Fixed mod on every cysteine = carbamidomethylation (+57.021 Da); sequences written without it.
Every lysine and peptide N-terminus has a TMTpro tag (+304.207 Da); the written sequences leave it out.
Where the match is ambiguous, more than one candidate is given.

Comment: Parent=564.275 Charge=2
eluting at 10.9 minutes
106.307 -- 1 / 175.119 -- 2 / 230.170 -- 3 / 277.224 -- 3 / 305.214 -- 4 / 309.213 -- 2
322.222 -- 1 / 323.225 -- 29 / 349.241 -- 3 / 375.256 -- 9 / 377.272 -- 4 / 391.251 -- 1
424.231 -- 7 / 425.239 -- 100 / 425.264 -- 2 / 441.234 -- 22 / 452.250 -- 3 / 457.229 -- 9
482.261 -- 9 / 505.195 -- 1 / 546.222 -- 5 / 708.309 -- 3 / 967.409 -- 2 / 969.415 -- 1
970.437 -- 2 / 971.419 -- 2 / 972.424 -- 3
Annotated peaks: [(175.119, "y1"), (708.309, "y7"), (305.214, "intact tag")]
Ranked matches:
* DCTSGGAR | 0.90
Modified residues: only the fixed ones | Calculated mass: 1126.5362 Da | Matched intensity: 3% | Bond coverage: 2 of 7

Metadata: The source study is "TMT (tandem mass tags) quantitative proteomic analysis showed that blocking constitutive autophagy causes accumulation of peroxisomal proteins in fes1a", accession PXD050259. The material is from Arabidopsis thaliana. The sample: material: seedlings; medium: MS solid medium. The sample was digested using trypsin. Instrument and fragmentation method: Q Exactive HF, HCD.